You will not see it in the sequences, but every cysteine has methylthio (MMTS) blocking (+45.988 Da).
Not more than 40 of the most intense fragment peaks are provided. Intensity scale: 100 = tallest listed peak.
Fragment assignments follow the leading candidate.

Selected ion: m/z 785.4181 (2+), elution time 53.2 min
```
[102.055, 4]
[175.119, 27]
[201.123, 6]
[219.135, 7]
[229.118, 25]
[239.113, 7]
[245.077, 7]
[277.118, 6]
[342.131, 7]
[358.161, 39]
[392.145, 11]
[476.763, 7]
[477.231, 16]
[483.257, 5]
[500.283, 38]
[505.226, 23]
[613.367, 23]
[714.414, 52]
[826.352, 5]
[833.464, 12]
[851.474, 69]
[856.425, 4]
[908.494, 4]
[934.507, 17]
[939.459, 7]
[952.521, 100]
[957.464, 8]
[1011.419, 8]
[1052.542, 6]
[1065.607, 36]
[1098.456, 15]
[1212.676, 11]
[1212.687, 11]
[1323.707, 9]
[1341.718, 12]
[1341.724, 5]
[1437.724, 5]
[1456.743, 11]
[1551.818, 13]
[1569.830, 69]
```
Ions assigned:
| m/z | ion |
|---|---|
| 175.119 | y1+ |
| 500.283 | y4+ |
| 613.367 | y5+ |
| 714.414 | y6+ |
| 851.474 | y7+ |
| 952.521 | y8+ |
| 476.763 | y8++ |
| 1065.607 | y9+ |
| 1212.676 | y10+ |
| 1341.718 | y11+ |
| 1456.743 | y12+ |
| 229.118 | b2+ |
| 358.161 | b3+ |
| 505.226 | b4+ |
| 856.425 | b7+ |
| 957.464 | b8+ |
| 483.257 | y4-NH3+ |
| 833.464 | y7-H2O+ |
| 934.507 | y8-H2O+ |
| 1323.707 | y11-H2O+ |
| 939.459 | b8-H2O+ |
| 1052.542 | b9-H2O+ |
| 201.123 | a2+ |
| 477.231 | a4+ |
| 1569.830 | prec+ |
| 239.113 | internal TH |
| 245.077 | internal DE |
| 277.118 | internal EF |
| 392.145 | internal DEF |
| 102.055 | immonium E |
Candidate: LDEFITHTLPLDR 0.99
PTMs: none
Chemical formula: C71H112N18O22
Mass error: +1.1 ppm
Explained intensity: 89%
Precursor neutral mass: 1568.822 Da

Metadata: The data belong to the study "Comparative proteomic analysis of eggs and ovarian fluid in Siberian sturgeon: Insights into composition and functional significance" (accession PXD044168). The sample comes from Acipenser baerii. Digestion enzyme: trypsin. Instrument used: Orbitrap Exploris 480.